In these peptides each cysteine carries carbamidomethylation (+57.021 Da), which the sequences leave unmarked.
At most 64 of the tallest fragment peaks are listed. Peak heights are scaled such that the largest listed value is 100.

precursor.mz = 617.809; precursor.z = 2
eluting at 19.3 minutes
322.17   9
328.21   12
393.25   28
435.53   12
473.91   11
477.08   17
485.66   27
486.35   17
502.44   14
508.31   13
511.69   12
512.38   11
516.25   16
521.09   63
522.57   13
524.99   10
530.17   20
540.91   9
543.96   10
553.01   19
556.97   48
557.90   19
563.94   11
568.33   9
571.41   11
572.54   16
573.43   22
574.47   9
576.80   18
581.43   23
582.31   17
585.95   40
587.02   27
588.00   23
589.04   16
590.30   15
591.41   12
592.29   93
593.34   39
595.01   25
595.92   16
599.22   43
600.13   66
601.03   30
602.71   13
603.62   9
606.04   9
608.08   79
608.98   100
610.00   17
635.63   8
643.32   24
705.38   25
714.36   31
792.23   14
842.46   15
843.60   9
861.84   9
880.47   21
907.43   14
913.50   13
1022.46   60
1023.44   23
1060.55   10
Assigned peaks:
ion	m/z
y2	322.17
y3	393.25
y4	521.09
y5	592.29
y6	705.38
y8	907.43
y9	1022.46
y9^2	511.69
y10^2	568.33
b3	328.21
b5	530.17
b6	643.32
b7	714.36
b8	842.46
b9	913.50
b10	1060.55
precursor-H2O^2	608.98
y5 iso1	593.34
b8 iso1	843.60
y9 iso1	1023.44
Top hit: VIDDSIAQAM[+15.9949]R
Conf.: very high, 99%
Modifications: oxidation on M10 | Share of listed intensity explained: 41% | Backbone bonds with an ion: 9 of 10 | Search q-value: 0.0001 | Protein match: Chorismate synthase (aroC, P63613) | Residues: 191-201 | Protein's organism: Staphylococcus aureus | Order not shown by the fragments: D4-S5

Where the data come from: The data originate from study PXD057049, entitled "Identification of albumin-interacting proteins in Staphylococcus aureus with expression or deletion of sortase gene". Species sampled: Staphylococcus aureus. Sample conditions: genotype: srtA deletion; treatment: albumin bait; extract: albumin pull-down. Protein digestion was performed with trypsin. MS2 spectra: CID, acquired on LTQ Orbitrap Elite. Fragment tolerance: 0.5 m/z.